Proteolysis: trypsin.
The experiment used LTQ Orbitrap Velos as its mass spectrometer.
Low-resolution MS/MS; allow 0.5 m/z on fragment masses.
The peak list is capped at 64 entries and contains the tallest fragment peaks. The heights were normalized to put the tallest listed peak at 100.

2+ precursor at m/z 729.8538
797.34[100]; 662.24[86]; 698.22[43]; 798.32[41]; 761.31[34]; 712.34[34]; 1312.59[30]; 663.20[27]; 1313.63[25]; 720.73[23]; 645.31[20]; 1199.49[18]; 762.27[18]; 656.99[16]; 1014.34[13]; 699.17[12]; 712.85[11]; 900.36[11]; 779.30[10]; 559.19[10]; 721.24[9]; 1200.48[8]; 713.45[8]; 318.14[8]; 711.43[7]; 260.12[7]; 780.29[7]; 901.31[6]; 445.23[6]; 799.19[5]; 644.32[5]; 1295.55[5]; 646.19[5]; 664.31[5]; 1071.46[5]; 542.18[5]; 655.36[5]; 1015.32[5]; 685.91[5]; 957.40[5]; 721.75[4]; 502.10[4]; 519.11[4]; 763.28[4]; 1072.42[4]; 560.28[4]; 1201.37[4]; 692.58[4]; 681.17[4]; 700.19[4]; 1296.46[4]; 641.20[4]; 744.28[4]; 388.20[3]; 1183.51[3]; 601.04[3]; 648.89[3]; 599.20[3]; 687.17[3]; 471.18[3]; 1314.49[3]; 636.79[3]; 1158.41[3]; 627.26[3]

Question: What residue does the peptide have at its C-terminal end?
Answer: L/I = leucine or isoleucine.

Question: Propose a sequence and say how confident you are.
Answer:
#1 LEEASRQPCGQQL, very strong

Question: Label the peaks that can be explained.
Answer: 260.12 (y2), 388.20 (y3), 445.23 (y4), 645.31 (y6), 1014.34 (b9), 1071.46 (b10), 1199.49 (b11), 627.26 (y6-18), 797.34 (b7-17), 502.10 (a5), 720.73 (precursor-18^2), 646.19 (y6 iso1), 798.32 (b7-17 iso1), 1015.32 (b9 iso1), 1072.42 (b10 iso1), 1200.48 (b11 iso1)

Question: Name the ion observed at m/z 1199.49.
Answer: What appears at m/z 1199.49 is b11, namely the first 11 residues (LEEASRQPCGQ), charge 1+.